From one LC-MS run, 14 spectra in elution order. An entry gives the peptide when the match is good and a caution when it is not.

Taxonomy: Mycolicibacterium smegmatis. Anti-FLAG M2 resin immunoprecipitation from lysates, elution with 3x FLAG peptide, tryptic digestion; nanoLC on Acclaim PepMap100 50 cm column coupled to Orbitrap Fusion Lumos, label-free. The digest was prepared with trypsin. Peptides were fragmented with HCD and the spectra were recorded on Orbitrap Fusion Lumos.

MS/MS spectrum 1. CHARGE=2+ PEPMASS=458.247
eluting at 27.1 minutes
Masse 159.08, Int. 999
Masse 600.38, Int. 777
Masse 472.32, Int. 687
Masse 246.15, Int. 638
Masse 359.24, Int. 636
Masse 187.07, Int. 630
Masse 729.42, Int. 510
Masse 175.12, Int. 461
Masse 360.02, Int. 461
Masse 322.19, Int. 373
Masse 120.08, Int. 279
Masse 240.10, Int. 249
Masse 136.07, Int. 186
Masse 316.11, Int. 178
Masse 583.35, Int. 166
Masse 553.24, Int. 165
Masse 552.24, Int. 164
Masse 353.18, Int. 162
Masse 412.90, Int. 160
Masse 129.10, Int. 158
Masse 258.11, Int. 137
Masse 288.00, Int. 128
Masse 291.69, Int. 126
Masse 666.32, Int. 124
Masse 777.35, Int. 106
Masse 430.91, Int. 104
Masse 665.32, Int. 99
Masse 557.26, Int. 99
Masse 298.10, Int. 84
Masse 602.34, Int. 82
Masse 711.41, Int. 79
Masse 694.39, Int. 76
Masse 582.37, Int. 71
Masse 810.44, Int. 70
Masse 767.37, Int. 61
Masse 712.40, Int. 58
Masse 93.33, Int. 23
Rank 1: DAEQLIAR - 98%
PTMs: none
Elemental formula: C38H66N12O14
Matched intensity: 66%
Stretches of unproven order: D1-A2
Annotated peaks: 159.08 (a2); 175.12 (y1); 187.07 (b2); 240.10 (int. EQ-H2O); 246.15 (y2); 258.11 (int. EQ); 298.10 (b3-H2O); 316.11 (b3); 359.24 (y3); 472.32 (y4); 557.26 (b5); 583.35 (y5-NH3); 600.38 (y5); 711.41 (y6-H2O); 729.42 (y6)

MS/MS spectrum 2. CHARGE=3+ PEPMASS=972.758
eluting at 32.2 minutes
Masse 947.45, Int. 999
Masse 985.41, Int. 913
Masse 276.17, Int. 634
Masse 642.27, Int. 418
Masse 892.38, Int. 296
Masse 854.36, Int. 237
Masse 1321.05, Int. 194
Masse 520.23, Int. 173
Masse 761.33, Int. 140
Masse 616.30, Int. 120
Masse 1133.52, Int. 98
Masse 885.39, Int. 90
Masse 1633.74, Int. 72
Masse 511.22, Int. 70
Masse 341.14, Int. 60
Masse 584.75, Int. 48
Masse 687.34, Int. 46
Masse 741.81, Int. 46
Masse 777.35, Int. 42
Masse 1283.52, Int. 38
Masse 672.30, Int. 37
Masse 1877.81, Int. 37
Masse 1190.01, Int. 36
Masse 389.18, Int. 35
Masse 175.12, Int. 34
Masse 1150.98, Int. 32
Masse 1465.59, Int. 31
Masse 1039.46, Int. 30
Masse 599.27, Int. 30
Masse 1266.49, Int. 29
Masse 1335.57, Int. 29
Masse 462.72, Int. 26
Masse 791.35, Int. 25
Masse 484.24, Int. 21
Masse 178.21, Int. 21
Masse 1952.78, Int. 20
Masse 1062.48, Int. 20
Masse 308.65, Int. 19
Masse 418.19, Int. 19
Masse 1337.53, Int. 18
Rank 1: FDADRYRDEDAAGVSDADPYAPGADTR - 99%
PTMs: none
Elemental formula: C122H178N36O48
Matched intensity: 88%
Stretches of unproven order: F1-D2, A3-R7, A11-G13, S15-D16, P19-Y20, P22-D25
Annotated peaks: 175.12 (y1); 276.17 (y2); 308.65 (y6^2); 341.14 (int. PGAD); 389.18 (int. YAPG); 462.72 (b7^2); 520.23 (b8^2); 584.75 (b9^2); 599.27 (y6-NH3); 616.30 (y6); 642.27 (b10^2); 687.34 (y7); 741.81 (b13^2); 791.35 (b14^2); 885.39 (y25^3); 892.38 (b16^2); 947.45 (y9); 985.41 (b18^2); 1039.46 (b8); 1062.48 (y10); 1133.52 (y11); 1150.98 (b21^2); 1266.49 (b10-NH3); 1283.52 (b10); 1321.05 (b25^2); 1335.57 (y13); 1337.53 (b11-NH3); 1465.59 (b13-NH3); 1633.74 (y17); 1877.81 (y19); 1952.78 (b18-NH3)

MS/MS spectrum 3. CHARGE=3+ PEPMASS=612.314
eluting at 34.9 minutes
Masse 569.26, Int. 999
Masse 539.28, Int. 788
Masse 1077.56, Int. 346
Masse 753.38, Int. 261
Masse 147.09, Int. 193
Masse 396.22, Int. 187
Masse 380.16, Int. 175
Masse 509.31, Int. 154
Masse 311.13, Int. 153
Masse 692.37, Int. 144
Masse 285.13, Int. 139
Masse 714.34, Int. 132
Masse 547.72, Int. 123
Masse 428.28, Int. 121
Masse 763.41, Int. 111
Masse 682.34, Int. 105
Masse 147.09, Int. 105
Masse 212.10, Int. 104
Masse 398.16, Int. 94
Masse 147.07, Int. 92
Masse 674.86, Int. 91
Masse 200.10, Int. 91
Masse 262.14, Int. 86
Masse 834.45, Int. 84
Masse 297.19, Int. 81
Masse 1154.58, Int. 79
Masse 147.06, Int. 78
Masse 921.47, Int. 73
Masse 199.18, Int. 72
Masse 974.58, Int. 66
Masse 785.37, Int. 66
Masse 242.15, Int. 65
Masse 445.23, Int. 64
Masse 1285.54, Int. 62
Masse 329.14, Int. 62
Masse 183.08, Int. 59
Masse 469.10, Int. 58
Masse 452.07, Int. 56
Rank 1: EAQSATGLPGGIAIPHC[+57.0215]R - 90%
PTMs: carbamidomethylation on C17
Elemental formula: C77H127N25O25S
Matched intensity: 64%
Stretches of unproven order: E1-Q3, S4-A5, T6-L8, P9-I12, P15-R18
Annotated peaks: 183.08 (b2-H2O); 200.10 (int. AQ); 212.10 (int. PGG); 242.15 (int. GIA); 285.13 (y4^2); 311.13 (b3-H2O); 329.14 (b3); 396.22 (int. PGGIA); 398.16 (b4-H2O); 509.31 (int. PGGIAI); 539.28 (y10^2); 569.26 (y4); 674.86 (y13^2); 682.34 (y5); 753.38 (y6); 1077.56 (y10)

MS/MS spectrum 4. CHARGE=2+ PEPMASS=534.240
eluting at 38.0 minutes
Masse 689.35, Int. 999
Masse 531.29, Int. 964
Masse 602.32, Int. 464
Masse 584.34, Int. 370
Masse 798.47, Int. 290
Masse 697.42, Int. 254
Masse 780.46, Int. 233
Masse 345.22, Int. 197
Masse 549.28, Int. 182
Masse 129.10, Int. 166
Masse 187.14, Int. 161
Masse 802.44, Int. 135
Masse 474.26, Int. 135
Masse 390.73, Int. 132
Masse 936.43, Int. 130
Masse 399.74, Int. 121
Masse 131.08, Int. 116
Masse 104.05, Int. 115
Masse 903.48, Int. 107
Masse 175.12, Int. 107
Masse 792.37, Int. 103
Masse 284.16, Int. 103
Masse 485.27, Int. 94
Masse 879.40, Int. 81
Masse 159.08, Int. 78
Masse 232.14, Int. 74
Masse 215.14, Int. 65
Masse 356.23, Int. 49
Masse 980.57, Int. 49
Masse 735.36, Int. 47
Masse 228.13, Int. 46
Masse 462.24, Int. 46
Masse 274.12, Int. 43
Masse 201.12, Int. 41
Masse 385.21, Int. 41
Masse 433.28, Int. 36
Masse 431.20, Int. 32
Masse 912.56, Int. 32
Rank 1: MGSGWSWTR - 90%
PTMs: none
Elemental formula: C47H66N14O13S
Matched intensity: 13%
Stretches of unproven order: W7-T8
Annotated peaks: 104.05 (M immonium); 175.12 (y1); 431.20 (y7-H2O^2); 462.24 (y3); 549.28 (y4); 735.36 (y5); 792.37 (y6); 879.40 (y7); 936.43 (y8)

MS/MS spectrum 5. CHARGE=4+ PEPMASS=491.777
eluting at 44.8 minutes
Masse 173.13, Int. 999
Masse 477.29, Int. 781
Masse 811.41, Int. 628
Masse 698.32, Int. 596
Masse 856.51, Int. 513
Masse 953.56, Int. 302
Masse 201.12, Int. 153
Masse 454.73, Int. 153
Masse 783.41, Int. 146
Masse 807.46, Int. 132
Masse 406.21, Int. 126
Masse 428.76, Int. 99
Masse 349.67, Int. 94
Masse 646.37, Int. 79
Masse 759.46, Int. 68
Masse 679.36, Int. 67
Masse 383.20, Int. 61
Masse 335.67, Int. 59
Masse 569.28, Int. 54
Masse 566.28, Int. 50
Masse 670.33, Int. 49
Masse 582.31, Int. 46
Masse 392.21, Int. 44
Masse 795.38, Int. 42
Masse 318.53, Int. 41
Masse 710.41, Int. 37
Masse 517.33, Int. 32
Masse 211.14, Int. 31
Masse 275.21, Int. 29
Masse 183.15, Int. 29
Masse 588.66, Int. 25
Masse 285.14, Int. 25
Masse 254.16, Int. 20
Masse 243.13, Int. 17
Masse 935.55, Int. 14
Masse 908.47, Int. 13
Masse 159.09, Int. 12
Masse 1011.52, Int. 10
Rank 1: SLPREWELPPIEELKK - 90%
PTMs: none
Elemental formula: C91H146N22O26
Matched intensity: 84%
Stretches of unproven order: S1-L2, P3-L8, E13-L14
Annotated peaks: 159.09 (W immonium); 173.13 (a2); 183.15 (int. LP-CO); 201.12 (b2); 211.14 (int. LP); 243.13 (int. EL); 254.16 (int. PR); 275.21 (y2); 318.53 (y8^3); 383.20 (int. PRE); 428.76 (y7^2); 477.29 (y8^2); 517.33 (y4); 566.28 (int. PPIEE); 569.28 (int. PREW); 582.31 (int. PIEEL); 588.66 (y14^3); 646.37 (y5); 679.36 (int. PPIEEL); 698.32 (int. PREWE); 710.41 (int. PIEELK); 759.46 (y6); 811.41 (int. PREWEL); 856.51 (y7); 935.55 (y8-H2O); 953.56 (y8); 1011.52 (b8)

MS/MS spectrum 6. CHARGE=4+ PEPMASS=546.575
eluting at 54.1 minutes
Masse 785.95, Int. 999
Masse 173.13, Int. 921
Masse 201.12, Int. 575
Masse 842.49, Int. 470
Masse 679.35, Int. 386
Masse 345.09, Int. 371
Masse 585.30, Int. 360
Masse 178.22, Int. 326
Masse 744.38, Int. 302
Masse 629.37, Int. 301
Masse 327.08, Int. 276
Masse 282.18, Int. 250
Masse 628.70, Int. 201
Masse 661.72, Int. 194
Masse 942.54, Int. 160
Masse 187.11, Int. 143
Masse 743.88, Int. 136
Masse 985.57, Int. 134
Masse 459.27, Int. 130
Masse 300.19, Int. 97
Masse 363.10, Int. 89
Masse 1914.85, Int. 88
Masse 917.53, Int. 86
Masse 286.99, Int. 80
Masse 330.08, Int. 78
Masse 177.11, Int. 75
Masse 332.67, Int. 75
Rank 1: SLVSLIGAESLKDKLGLVANR - 90%
PTMs: none
Elemental formula: C96H171N27O30
Matched intensity: 63%
Stretches of unproven order: S1-L2, S4-L5, G7-K12, D13-L15, G16-L17, V18-R21
Annotated peaks: 173.13 (a2); 187.11 (int. VS); 201.12 (b2); 282.18 (b3-H2O); 300.19 (b3); 459.27 (y4); 628.70 (y18^3); 629.37 (y6); 661.72 (y19^3); 785.95 (y15^2); 842.49 (y16^2); 942.54 (y18^2); 985.57 (y9)

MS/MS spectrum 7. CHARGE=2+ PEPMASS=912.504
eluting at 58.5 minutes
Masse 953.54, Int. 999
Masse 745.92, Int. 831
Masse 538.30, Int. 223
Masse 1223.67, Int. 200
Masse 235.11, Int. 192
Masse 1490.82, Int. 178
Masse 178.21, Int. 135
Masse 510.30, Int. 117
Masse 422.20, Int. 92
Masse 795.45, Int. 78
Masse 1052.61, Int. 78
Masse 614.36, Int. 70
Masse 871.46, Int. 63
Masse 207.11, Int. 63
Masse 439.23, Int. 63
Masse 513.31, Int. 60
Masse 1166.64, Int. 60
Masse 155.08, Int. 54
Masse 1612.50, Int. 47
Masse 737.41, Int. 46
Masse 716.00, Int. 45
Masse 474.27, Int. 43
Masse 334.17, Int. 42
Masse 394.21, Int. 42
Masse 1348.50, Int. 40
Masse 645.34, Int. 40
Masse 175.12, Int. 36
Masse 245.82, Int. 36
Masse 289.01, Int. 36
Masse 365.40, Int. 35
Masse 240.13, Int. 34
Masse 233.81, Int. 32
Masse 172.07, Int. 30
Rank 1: YAVPGLGNVPLETGPLAR - 99%
PTMs: none
Elemental formula: C83H134N22O24
Matched intensity: 81%
Stretches of unproven order: Y1-A2, P4-L6, P10-E12, G14-A17
Annotated peaks: 155.08 (int. PG); 172.07 (int. GN); 175.12 (y1); 207.11 (a2); 235.11 (b2); 334.17 (b3); 439.23 (int. PGLGN); 513.31 (y5); 538.30 (int. PGLGNV); 614.36 (y6); 737.41 (y15-NH3^2); 745.92 (y15^2); 795.45 (y16^2); 871.46 (b9); 953.54 (y9); 1052.61 (y10); 1166.64 (y11); 1223.67 (y12); 1490.82 (y15)

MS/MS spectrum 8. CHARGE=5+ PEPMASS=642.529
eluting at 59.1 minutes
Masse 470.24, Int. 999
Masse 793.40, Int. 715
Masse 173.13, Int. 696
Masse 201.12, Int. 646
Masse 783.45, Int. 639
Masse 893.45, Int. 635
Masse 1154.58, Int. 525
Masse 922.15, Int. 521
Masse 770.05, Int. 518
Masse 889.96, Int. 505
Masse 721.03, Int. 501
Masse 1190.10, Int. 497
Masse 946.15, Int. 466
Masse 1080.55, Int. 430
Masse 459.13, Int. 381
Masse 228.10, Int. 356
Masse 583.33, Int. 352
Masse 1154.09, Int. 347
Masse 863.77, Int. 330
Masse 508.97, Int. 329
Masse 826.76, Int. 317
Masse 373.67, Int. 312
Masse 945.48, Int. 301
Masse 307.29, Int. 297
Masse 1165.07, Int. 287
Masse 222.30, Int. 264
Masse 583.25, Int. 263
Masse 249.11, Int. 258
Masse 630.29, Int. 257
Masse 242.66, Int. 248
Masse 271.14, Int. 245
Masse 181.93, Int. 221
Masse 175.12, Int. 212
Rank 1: VTSSASAQVAFFAYHAPHPDDLLSIIGTHR - 90%
PTMs: none
Elemental formula: C145H218N40O43
Matched intensity: 42%
Stretches of unproven order: V1-T2, A5-V9, F12-Y14, H15-L23, S24-I25, G27-H29
Annotated peaks: 173.13 (a2); 175.12 (y1); 201.12 (b2); 470.24 (y4); 583.33 (y5); 783.45 (y7); 793.40 (y21^3); 889.96 (y16^2); 945.48 (y26^3); 1080.55 (y19^2); 1154.09 (y20^2)

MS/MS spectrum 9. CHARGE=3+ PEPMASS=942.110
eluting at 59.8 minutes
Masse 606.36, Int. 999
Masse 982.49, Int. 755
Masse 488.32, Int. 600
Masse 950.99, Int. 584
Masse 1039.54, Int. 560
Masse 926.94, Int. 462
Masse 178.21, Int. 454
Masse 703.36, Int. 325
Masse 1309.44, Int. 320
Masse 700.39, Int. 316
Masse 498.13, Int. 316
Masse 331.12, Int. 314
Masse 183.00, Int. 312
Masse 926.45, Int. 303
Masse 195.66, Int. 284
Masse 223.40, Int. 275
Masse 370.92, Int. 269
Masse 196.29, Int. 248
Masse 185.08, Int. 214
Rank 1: NTDC[+57.0215]EQILFM[+15.9949]DDDIRIEPDSILR - 60%
Annotated peaks: 331.12 (b3); 488.32 (y4); 606.36 (y10^2); 700.39 (y6); 982.49 (y16^2)

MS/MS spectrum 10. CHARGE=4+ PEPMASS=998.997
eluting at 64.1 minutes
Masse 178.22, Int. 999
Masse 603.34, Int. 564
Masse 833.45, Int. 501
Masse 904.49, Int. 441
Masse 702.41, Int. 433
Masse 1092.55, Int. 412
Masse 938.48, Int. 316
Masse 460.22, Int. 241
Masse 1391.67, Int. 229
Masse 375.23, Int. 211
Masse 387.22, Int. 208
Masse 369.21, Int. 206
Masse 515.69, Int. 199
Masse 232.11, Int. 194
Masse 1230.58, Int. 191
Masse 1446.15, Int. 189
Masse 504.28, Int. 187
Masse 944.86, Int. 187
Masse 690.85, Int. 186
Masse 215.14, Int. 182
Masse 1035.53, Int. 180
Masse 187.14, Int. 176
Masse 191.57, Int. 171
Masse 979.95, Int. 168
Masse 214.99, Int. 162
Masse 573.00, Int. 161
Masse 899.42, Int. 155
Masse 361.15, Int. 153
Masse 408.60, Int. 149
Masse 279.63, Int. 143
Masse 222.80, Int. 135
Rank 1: ITATLLNNLQTHDKTFGIETMC[+57.0215]VGGGQGMAMVVERLS - 90%
PTMs: carbamidomethylation on C22
Elemental formula: C169H282N48O55S4
Matched intensity: 49%
Stretches of unproven order: I1-T2, A3-T4, L5-V23, G24-Q27, R35-S37
Annotated peaks: 187.14 (a2); 215.14 (b2); 369.21 (b4-H2O); 375.23 (y3); 387.22 (b4); 504.28 (y4); 603.34 (y5); 702.41 (y6); 833.45 (y7); 904.49 (y8); 1035.53 (y9); 1092.55 (y10); 1391.67 (y14)

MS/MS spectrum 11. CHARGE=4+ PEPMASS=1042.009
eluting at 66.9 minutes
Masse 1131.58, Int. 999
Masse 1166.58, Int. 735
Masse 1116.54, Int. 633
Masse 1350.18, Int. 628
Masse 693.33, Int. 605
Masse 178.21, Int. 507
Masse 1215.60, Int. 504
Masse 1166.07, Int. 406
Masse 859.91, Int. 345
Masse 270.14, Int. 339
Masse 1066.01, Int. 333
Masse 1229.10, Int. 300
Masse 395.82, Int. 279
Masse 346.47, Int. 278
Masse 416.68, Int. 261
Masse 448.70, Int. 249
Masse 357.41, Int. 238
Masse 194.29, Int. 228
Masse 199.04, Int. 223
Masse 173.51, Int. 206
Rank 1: FAMSNPALGTEEFAPTAVVTLETARGEQDPELVFENQR - 60%
Annotated peaks: 270.14 (int. APT); 693.33 (y5); 1066.01 (y18^2); 1116.54 (y19^2); 1131.58 (y9); 1166.07 (y20^2); 1166.58 (y20^2 iso1); 1215.60 (y21^2); 1350.18 (y24^2)

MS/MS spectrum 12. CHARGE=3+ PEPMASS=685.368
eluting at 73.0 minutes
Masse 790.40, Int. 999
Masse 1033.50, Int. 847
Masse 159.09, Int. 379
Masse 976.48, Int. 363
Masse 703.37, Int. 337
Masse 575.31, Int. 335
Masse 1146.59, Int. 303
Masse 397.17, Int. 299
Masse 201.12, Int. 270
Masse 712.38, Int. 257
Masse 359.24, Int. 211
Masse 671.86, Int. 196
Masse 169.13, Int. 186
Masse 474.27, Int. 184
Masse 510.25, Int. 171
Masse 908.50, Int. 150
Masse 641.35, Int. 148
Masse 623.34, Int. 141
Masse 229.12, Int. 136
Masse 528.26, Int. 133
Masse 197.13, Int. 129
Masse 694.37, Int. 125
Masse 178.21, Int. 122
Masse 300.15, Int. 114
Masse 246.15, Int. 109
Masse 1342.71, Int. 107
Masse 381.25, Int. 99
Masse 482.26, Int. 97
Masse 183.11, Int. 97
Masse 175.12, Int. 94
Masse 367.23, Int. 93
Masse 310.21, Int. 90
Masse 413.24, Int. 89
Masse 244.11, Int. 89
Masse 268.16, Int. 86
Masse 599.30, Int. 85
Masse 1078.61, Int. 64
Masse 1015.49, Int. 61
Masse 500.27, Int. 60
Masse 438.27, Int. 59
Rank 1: EVADLIAPVLGWSQTDIAR - 99%
PTMs: none
Elemental formula: C92H148N24O29
Matched intensity: 94%
Stretches of unproven order: E1-V2, D4-L5
Annotated peaks: 159.09 (W immonium); 169.13 (int. PV-CO); 175.12 (y1); 197.13 (int. PV); 201.12 (a2); 229.12 (b2); 244.11 (int. GW); 246.15 (y2); 268.16 (int. APV); 300.15 (b3); 310.21 (int. PVL); 359.24 (y3); 367.23 (int. PVLG); 381.25 (int. IAPV); 397.17 (b4-H2O); 413.24 (int. ADLI); 474.27 (y4); 500.27 (a5); 510.25 (b5-H2O); 528.26 (b5); 575.31 (y5); 623.34 (y11^2); 641.35 (b6); 671.86 (y12^2); 694.37 (b7-H2O); 703.37 (y6); 712.38 (b7); 790.40 (y7); 908.50 (b9); 976.48 (y8); 1015.49 (y9-H2O); 1033.50 (y9); 1078.61 (b11); 1146.59 (y10); 1342.71 (y12)

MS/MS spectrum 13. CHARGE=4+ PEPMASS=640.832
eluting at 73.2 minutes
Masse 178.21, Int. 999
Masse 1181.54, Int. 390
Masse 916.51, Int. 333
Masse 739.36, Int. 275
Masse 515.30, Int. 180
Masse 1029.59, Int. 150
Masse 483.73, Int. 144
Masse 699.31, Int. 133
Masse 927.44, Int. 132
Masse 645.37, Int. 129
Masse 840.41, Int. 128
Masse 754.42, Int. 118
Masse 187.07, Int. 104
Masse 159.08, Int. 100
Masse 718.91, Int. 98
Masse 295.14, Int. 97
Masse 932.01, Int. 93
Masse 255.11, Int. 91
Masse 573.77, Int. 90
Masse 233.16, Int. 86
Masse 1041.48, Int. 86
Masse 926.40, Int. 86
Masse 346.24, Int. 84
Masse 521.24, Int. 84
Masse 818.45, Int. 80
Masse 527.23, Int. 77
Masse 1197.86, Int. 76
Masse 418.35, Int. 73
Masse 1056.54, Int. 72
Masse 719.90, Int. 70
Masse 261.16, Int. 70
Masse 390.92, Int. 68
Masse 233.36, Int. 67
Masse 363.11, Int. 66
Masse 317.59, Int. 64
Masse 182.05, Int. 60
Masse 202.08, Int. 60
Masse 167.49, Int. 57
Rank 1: GEFDHLPEQAFFLIGGLDDLAKK - 90%
PTMs: none
Elemental formula: C119H178N28O35
Matched intensity: 31%
Stretches of unproven order: G1-E2, F3-L6, P7-E8, F12-L13, G15-L20, A21-K23
Annotated peaks: 159.08 (a2); 187.07 (b2); 346.24 (y3); 515.30 (y10^2); 527.23 (b9^2); 645.37 (y12^2); 699.31 (b6); 718.91 (y13^2); 754.42 (y14^2); 818.45 (y15^2); 916.51 (y9); 1029.59 (y10)

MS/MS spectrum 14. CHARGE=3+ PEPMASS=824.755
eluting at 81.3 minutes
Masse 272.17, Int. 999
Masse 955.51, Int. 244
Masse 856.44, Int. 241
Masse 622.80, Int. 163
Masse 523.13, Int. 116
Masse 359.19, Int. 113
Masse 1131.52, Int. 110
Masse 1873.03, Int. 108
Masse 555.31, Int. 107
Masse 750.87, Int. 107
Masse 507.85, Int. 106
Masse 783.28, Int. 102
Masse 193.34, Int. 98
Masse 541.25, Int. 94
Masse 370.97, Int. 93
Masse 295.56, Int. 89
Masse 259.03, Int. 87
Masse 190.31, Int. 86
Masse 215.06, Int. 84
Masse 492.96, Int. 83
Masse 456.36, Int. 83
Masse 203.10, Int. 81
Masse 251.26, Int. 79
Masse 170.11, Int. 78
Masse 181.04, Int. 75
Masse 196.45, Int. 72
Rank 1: TGTVVDGTDVDAITTAVGDLLADPR - 60%
Annotated peaks: 203.10 (int. TT); 272.17 (y2); 359.19 (b4); 555.31 (y11-H2O^2); 856.44 (y8); 955.51 (y9); 1131.52 (b12)